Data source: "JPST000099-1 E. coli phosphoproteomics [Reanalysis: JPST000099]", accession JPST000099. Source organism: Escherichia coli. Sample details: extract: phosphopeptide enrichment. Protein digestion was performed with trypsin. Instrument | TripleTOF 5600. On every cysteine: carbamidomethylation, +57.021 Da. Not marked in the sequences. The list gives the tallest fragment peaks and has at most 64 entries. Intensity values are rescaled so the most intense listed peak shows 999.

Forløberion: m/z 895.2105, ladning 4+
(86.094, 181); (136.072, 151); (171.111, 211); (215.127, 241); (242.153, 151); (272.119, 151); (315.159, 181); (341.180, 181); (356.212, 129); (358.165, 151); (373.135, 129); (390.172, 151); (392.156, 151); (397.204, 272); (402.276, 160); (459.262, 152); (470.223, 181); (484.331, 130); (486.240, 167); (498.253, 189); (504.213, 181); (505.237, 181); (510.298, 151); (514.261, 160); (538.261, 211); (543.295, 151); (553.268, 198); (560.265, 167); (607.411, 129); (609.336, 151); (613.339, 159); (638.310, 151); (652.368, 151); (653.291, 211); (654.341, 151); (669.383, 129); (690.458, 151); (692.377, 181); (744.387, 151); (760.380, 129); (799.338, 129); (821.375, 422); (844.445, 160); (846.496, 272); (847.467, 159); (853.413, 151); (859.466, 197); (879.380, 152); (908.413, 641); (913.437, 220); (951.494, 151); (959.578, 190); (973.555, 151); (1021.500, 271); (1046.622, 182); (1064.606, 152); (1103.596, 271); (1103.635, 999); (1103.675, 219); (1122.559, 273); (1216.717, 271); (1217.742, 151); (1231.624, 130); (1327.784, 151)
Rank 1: DAPLLIAVTVLTSMEASDLVDLGMTLSPADYAER
Confidence in the match: 0.60
Close rivals: other (prob. 0.40)
Neutral mass: 3576.813 Da
Matched peaks: 86.094 = immonium L/I | 358.165 = y3-NH3 | 397.204 = b4 | 510.298 = b5 | 538.261 = y4 | 553.268 = y10-NH3++ | 653.291 = y5 | 821.375 = y7 | 908.413 = y8 | 1021.500 = y9 | 1122.559 = y10